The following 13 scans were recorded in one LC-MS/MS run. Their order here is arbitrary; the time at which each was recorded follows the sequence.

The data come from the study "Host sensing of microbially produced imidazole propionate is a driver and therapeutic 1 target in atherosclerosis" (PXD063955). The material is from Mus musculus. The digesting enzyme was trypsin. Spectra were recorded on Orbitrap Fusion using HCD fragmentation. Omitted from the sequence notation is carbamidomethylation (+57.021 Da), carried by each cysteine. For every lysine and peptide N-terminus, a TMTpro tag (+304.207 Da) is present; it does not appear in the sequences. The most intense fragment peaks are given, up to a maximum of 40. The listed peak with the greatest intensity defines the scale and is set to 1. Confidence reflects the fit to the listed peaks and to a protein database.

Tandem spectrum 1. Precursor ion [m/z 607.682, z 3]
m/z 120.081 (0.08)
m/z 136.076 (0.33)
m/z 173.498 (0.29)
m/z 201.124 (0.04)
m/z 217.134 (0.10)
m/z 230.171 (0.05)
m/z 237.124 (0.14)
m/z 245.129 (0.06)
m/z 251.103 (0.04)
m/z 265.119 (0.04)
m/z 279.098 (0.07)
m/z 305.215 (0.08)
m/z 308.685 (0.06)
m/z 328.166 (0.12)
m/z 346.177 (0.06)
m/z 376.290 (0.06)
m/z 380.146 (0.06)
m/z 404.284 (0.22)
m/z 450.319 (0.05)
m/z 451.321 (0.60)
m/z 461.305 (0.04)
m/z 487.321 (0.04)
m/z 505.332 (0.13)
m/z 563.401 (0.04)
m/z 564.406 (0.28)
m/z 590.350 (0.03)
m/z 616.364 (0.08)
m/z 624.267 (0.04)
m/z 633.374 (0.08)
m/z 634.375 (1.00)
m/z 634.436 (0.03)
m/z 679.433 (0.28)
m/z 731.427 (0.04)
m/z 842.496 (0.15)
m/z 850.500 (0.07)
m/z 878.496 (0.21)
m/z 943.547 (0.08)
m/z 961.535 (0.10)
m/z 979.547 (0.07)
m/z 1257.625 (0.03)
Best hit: VTEPFTYDLK (high)
Matched peaks: y1 (451.32) | y2 (564.41) | y3 (679.43) | y4 (842.50) | y5 (943.55) | b1 (404.28) | b2 (505.33) | b3 (634.38) | b4 (731.43) | b5 (878.50) | b6 (979.55) | b8 (1257.63) | b2-H2O (487.32) | b3-H2O (616.36) | b6-H2O (961.54) | a1 (376.29) | a5 (850.50) | internal PF-CO (217.13) | internal TY-CO (237.12) | internal PF (245.13) | internal YD-CO (251.10) | internal TY (265.12) | internal YD (279.10) | internal PFT-H2O (328.17) | internal PFT (346.18) | internal TYD (380.15) | internal PFTYD (624.27) | immonium F (120.08) | immonium Y (136.08) | tag ion (305.22)
Elution time: 209.5 minutes

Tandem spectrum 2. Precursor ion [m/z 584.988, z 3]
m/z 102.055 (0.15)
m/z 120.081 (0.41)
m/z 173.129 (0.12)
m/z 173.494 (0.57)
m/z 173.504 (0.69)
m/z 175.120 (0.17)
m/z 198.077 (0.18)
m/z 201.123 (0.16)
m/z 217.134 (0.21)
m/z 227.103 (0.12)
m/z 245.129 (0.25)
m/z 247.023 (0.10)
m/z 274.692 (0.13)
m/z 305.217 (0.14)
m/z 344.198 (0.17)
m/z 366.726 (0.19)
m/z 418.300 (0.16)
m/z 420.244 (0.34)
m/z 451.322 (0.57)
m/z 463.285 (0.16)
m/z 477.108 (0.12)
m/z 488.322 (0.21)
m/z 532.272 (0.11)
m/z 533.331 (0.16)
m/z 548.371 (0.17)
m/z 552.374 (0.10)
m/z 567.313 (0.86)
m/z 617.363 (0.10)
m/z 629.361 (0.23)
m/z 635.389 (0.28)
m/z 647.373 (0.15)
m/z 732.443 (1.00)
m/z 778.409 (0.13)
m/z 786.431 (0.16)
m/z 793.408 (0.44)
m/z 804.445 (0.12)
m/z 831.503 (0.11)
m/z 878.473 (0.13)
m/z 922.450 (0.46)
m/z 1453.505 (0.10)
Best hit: DFPEEVPFVITR (high)
Matched peaks: y1 (175.12) | y4 (488.32) | y5 (635.39) | y6 (732.44) | y6++ (366.73) | y7 (831.50) | b1 (420.24) | b2 (567.31) | b4 (793.41) | b5 (922.45) | internal FP-CO (217.13) | internal PE (227.10) | internal FP (245.13) | internal VPF (344.20) | immonium E (102.06) | immonium F (120.08) | tag ion (305.22)
Elution time: 264.7 minutes

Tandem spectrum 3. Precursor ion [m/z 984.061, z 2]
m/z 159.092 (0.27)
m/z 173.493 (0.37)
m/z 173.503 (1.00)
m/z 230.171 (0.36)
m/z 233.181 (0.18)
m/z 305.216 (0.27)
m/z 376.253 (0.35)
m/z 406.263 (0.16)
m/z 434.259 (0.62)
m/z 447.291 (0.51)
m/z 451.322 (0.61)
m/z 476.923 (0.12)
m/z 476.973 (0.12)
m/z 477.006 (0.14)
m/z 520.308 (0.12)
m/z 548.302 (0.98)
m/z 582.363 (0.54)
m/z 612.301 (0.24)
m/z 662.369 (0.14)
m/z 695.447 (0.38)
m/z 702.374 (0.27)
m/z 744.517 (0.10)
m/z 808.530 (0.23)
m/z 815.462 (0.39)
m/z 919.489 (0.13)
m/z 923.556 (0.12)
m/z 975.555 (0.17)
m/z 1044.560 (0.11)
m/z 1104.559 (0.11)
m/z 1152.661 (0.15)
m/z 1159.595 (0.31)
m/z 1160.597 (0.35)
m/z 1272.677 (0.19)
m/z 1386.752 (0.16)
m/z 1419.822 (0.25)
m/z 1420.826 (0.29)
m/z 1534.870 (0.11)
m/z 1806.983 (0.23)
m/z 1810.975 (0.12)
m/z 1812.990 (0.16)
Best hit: ENPGLTQDIIMK (high)
Matched peaks: y1 (451.32) | y2 (582.36) | y3 (695.45) | y4 (808.53) | y5 (923.56) | y7 (1152.66) | y10 (1419.82) | b1 (434.26) | b2 (548.30) | b4 (702.37) | b5 (815.46) | b7 (1044.56) | b8 (1159.60) | b9 (1272.68) | a1 (406.26) | a2 (520.31) | p-NH3++ (975.56) | internal PGLTQD (612.30) | tag ion (305.22) | b8 isotope (1160.60) | y10 isotope (1420.83)
Elution time: 184.1 minutes

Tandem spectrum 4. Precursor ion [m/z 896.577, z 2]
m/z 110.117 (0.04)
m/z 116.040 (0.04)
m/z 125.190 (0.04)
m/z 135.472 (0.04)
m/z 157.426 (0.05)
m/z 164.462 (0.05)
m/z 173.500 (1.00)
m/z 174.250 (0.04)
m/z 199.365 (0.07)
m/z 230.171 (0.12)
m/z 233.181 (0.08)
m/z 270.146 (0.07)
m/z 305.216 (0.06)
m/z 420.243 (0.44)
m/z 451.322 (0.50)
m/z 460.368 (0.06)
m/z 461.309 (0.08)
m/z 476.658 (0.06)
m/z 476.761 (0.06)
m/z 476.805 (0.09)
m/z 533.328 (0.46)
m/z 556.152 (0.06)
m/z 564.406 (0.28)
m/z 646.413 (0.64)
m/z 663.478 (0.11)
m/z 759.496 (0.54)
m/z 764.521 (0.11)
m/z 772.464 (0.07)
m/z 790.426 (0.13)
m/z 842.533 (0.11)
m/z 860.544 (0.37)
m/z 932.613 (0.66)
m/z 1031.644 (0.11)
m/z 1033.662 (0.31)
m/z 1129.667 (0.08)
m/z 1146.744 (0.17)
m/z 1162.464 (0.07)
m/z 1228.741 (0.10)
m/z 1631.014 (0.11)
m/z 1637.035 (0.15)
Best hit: DLIITPATVLK (high)
Matched peaks: y1 (451.32) | y2 (564.41) | y3 (663.48) | y4 (764.52) | y6 (932.61) | y7 (1033.66) | y8 (1146.74) | b1 (420.24) | b2 (533.33) | b3 (646.41) | b4 (759.50) | b5 (860.54) | b9 (1228.74) | b5-H2O (842.53) | internal TPA (270.15) | tag ion (305.22)
Elution time: 277.2 minutes

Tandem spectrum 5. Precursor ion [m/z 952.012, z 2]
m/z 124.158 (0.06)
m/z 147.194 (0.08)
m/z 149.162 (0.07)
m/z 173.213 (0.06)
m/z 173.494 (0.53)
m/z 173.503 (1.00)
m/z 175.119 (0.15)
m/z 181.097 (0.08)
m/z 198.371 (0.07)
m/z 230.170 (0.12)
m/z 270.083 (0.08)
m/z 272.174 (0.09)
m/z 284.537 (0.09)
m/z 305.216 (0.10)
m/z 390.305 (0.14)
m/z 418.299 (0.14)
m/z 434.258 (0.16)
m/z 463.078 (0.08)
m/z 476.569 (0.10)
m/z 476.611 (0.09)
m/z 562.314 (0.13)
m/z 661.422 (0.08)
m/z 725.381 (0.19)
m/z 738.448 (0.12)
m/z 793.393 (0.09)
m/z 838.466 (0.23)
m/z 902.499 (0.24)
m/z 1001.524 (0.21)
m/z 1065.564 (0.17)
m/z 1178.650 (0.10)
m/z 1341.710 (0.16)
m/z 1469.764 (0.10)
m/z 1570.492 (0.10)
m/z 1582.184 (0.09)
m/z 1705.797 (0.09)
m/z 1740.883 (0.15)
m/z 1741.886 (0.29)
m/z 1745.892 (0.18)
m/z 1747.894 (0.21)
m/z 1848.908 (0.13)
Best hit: EQYIYPTIVSTER (high)
Matched peaks: y1 (175.12) | y8 (902.50) | y9 (1065.56) | y10 (1178.65) | y11 (1341.71) | y12 (1469.76) | b1 (434.26) | b2 (562.31) | b3 (725.38) | b4 (838.47) | b5 (1001.52) | tag ion (305.22)
Elution time: 166.0 minutes

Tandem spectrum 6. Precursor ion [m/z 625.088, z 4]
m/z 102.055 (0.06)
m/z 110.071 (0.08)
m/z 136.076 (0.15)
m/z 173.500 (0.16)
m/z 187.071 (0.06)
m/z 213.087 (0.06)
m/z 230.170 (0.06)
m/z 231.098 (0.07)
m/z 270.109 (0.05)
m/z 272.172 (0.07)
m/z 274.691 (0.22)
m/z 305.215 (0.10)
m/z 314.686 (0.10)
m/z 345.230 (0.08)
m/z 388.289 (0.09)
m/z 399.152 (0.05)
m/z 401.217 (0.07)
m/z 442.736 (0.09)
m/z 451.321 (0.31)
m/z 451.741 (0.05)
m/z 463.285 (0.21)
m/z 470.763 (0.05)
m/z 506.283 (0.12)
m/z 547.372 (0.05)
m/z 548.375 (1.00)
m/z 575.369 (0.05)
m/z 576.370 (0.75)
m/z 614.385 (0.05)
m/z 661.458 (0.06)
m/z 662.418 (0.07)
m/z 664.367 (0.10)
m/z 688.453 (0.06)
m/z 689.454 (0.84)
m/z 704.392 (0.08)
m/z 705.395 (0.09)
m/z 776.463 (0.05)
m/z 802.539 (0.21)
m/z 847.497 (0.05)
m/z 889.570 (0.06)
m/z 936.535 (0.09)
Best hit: GTILISSEEGETEANNPK (high)
Matched peaks: y1 (451.32) | y2 (548.38) | y2++ (274.69) | y3 (662.42) | y4 (776.46) | y5 (847.50) | b2 (463.29) | b3 (576.37) | b4 (689.45) | b5 (802.54) | b6 (889.57) | a4 (661.46) | internal EG (187.07) | internal ET-H2O (213.09) | internal ET (231.10) | immonium E (102.06) | tag ion (305.22)
Elution time: 142.4 minutes

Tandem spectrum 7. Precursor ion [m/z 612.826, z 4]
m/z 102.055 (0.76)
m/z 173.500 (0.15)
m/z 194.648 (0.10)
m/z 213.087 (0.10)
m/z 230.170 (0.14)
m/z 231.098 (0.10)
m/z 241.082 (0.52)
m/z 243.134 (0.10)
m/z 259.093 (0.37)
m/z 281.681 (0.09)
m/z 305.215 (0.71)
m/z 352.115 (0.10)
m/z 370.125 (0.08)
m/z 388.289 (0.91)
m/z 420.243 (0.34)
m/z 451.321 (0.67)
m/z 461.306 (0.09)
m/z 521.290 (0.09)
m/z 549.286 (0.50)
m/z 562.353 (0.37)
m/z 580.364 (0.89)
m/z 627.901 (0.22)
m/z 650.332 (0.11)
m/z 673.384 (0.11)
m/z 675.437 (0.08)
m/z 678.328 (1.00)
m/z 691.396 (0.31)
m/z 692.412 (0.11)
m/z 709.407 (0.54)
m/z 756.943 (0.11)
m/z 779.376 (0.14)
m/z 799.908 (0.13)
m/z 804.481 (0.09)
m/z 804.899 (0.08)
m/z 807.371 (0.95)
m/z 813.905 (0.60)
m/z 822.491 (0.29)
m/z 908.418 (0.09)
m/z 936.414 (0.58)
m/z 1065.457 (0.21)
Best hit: DEEEEEEKLEEK (high)
Matched peaks: y1 (451.32) | y2 (580.36) | y3 (709.41) | y4 (822.49) | y5++ (627.90) | y7++ (756.94) | b1 (420.24) | b2 (549.29) | b3 (678.33) | b4 (807.37) | b5 (936.41) | b6 (1065.46) | b8++ (813.91) | y2-H2O (562.35) | y2-H2O++ (281.68) | y3-H2O (691.40) | y4-H2O (804.48) | b8-H2O++ (804.90) | a2 (521.29) | a3 (650.33) | a4 (779.38) | a5 (908.42) | internal EE-CO (231.10) | internal EE-H2O (241.08) | internal LE (243.13) | internal EE (259.09) | internal EKL (675.44) | immonium E (102.06) | tag ion (305.22)
Elution time: 108.1 minutes

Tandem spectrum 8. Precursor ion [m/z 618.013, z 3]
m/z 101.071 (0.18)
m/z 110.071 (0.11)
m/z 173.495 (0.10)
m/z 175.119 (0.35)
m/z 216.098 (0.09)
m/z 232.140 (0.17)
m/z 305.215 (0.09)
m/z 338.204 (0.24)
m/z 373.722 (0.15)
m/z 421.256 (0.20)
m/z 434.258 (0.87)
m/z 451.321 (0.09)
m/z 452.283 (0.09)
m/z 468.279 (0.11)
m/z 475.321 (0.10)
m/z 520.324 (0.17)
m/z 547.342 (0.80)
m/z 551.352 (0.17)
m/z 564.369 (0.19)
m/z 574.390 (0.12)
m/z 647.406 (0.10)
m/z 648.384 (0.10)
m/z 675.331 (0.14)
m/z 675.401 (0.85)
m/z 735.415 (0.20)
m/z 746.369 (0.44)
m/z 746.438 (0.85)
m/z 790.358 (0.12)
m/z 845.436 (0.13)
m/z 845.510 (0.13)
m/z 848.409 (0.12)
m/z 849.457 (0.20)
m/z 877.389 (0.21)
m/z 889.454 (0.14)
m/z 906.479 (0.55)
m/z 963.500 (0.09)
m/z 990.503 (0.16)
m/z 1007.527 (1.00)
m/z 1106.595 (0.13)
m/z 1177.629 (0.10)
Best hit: EIQAVTGNSQVFVR (high)
Matched peaks: y1 (175.12) | y3 (421.26) | y4 (520.32) | y5 (648.38) | y6 (735.42) | y7 (849.46) | y8 (906.48) | y9 (1007.53) | y10 (1106.60) | y11 (1177.63) | b1 (434.26) | b2 (547.34) | b3 (675.40) | b4 (746.44) | b5 (845.51) | y8-NH3 (889.45) | y9-NH3 (990.50) | a3 (647.41) | internal SQ (216.10) | immonium Q (101.07) | tag ion (305.22)
Elution time: 150.7 minutes

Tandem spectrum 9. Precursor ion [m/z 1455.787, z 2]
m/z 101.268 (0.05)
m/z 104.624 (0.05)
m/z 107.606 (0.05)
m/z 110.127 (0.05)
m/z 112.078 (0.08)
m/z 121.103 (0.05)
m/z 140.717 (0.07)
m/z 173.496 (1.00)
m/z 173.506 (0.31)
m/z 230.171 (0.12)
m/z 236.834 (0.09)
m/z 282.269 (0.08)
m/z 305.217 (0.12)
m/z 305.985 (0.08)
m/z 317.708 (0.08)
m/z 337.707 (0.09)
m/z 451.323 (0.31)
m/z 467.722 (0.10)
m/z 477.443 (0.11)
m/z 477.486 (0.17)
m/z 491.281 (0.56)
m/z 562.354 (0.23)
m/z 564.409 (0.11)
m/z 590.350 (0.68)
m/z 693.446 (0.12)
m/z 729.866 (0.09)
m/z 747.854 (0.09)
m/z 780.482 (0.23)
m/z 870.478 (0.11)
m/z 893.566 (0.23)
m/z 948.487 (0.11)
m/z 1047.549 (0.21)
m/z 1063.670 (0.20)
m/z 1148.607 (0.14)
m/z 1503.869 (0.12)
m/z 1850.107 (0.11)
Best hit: GEVPCTVTTASPLDDAVLSELK (high)
Matched peaks: y1 (451.32) | y2 (564.41) | y3 (693.45) | y4 (780.48) | y5 (893.57) | y7 (1063.67) | y11 (1503.87) | b2 (491.28) | b3 (590.35) | b6 (948.49) | b7 (1047.55) | b8 (1148.61) | a3 (562.35) | tag ion (305.22)
Elution time: 292.4 minutes

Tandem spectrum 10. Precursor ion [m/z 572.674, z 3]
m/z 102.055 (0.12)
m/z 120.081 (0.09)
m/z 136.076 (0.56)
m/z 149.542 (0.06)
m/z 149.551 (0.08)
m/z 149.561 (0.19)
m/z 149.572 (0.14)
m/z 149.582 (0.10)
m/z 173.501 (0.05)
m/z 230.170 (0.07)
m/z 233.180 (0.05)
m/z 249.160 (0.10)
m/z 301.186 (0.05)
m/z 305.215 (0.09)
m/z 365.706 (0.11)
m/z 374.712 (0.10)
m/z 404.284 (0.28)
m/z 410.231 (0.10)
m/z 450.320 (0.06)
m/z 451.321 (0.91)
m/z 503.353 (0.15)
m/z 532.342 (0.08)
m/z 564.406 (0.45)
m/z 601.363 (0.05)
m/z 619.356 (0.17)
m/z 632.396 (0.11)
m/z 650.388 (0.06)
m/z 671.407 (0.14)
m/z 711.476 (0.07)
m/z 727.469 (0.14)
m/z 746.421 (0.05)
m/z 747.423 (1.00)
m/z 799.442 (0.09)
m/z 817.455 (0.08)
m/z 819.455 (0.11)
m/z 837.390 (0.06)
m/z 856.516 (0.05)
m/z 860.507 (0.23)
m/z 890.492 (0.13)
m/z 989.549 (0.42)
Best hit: VVEDIEYLK (high)
Matched peaks: y1 (451.32) | y2 (564.41) | y3 (727.47) | y4 (856.52) | b1 (404.28) | b2 (503.35) | b3 (632.40) | b4 (747.42) | b5 (860.51) | b6 (989.55) | immonium E (102.06) | immonium Y (136.08) | tag ion (305.22)
Probably mixed in: VGASEAALFLK (3+, m/z 572.02): b3 (532.34) | y3 (711.48) | b6 (819.46) | b7 (890.49)
Elution time: 233.1 minutes

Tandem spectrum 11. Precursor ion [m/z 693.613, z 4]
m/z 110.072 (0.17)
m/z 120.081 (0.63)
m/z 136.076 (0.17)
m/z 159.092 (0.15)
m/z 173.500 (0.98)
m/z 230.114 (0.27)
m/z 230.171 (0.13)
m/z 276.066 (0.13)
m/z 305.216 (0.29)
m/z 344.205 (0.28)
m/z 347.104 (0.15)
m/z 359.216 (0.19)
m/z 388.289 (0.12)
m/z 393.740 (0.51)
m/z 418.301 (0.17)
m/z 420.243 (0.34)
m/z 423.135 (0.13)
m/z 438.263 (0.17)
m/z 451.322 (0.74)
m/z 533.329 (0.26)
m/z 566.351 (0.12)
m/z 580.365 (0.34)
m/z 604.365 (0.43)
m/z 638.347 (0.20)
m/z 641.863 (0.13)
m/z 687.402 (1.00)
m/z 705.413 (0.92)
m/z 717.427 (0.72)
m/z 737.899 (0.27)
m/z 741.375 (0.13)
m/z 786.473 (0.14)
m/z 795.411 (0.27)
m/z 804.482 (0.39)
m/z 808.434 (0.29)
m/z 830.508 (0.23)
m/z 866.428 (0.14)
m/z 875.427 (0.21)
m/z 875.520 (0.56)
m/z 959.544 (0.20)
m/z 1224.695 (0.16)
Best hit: DLATVAFCDAQSTQEIHEK (high)
Matched peaks: y1 (451.32) | y2 (580.37) | y3 (717.43) | y3++ (359.22) | y4 (830.51) | y5 (959.54) | y8++ (638.35) | y10++ (737.90) | y11++ (795.41) | y12++ (875.43) | b1 (420.24) | b2 (533.33) | b3 (604.37) | b4 (705.41) | b5 (804.48) | b6 (875.52) | y12-H2O++ (866.43) | b4-H2O (687.40) | b5-H2O (786.47) | internal TQ (230.11) | internal CD (276.07) | internal CDA (347.10) | internal FCD (423.14) | immonium H (110.07) | immonium F (120.08) | tag ion (305.22)
Elution time: 175.9 minutes

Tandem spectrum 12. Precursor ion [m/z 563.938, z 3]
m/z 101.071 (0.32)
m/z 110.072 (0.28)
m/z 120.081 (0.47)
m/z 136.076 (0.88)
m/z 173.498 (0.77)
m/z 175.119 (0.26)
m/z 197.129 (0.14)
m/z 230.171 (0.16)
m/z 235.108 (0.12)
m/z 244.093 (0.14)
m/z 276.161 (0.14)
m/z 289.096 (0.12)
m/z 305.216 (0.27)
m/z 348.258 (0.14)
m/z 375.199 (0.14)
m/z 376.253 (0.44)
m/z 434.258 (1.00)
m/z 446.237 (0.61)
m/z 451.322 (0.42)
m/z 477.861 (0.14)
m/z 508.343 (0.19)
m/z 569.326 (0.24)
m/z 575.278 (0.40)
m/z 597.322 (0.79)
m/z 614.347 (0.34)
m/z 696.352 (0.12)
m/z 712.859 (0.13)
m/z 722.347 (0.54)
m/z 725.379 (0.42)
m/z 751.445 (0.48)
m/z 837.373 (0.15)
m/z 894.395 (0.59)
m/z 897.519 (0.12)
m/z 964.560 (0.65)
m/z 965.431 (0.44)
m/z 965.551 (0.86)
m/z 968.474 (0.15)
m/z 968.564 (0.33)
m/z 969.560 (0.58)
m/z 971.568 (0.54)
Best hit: EYQAGDFEAAER (high)
Matched peaks: y1 (175.12) | y3 (375.20) | y4 (446.24) | y5 (575.28) | y6 (722.35) | y7 (837.37) | y8 (894.40) | y9 (965.43) | b1 (434.26) | b2 (597.32) | b3 (725.38) | a2 (569.33) | internal AGD (244.09) | immonium Q (101.07) | immonium F (120.08) | immonium Y (136.08) | tag ion (305.22)
Elution time: 89.6 minutes

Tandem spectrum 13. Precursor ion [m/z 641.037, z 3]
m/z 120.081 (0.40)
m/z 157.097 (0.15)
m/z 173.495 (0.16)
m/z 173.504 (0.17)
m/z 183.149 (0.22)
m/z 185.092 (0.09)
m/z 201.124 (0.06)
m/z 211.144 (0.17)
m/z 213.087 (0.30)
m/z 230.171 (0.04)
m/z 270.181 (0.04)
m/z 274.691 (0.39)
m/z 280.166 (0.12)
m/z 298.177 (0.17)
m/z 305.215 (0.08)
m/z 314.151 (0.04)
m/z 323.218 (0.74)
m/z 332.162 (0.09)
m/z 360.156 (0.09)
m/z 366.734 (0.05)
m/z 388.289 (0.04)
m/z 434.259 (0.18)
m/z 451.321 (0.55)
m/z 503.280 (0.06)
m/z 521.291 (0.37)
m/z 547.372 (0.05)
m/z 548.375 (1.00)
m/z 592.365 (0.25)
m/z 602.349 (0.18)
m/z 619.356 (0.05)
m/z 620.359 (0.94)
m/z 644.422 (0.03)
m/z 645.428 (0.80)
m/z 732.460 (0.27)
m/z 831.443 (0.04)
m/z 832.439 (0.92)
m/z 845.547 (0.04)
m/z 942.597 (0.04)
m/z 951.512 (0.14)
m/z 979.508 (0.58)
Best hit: ESVPDFPLSPPK (high)
Matched peaks: y1 (451.32) | y2 (548.38) | y2++ (274.69) | y3 (645.43) | y3++ (323.22) | y4 (732.46) | y4++ (366.73) | y5 (845.55) | y6 (942.60) | b1 (434.26) | b2 (521.29) | b3 (620.36) | b5 (832.44) | b6 (979.51) | b2-H2O (503.28) | b3-H2O (602.35) | a3 (592.37) | a6 (951.51) | internal SP-CO (157.10) | internal PL-CO (183.15) | internal SP (185.09) | internal LS (201.12) | internal PL (211.14) | internal PD (213.09) | internal PLS-H2O (280.17) | internal PLS (298.18) | internal PDF (360.16) | immonium F (120.08) | tag ion (305.22)
Elution time: 213.9 minutes